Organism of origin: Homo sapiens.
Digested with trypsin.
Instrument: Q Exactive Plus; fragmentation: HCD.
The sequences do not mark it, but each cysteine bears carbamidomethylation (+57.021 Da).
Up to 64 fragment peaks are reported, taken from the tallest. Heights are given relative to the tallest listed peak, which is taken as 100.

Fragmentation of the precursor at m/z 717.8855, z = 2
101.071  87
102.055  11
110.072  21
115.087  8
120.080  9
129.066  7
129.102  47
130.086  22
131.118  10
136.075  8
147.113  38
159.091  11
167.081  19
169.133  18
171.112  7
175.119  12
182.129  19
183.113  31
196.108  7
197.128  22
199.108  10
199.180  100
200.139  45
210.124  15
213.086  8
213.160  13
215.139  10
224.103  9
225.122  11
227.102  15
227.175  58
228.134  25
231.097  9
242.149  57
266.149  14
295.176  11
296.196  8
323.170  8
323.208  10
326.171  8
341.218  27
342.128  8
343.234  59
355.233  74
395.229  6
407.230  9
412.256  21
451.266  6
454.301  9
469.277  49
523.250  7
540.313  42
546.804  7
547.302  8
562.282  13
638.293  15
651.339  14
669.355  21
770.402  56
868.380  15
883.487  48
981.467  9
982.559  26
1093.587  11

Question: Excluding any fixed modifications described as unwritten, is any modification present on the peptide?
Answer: Yes, this peptide carries phosphorylation on S10.

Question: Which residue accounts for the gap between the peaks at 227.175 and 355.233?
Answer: Spacing 128.058 -> glutamine (Q), residue mass 128.059.

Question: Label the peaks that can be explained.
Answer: 147.113 y1 +K | 343.234 y3 +PV | 638.293 y6 +AGS[Phospho] | 868.380 y8 +TE | 981.467 y9 +L | 227.175 b2 +IL | 355.233 b3 +Q | 454.301 b4 +V | 129.102 y1-H2O | 130.086 y1-NH3 | 412.256 y4-H3PO4 | 469.277 y5-H3PO4 | 540.313 y6-H3PO4 | 669.355 y7-H3PO4 | 770.402 y8-H3PO4 | 883.487 y9-H3PO4 | 982.559 y10-H3PO4 | 199.180 a2 | 129.066 internal AG | 169.133 internal PV-CO | 197.128 internal PV | 200.139 internal QV-CO | 213.086 internal TE-H2O | 213.160 internal VL | 215.139 internal LT | 228.134 internal QV | 231.097 internal TE | 242.149 internal LQ | 341.218 internal LQV | 101.071 immonium Q | 102.055 immonium E

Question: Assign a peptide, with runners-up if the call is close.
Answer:
1) ILQVLTEAGS[Phospho]PVK (99%)

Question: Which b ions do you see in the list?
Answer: b2, b3 and b4.

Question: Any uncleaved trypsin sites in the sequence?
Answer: No site was missed.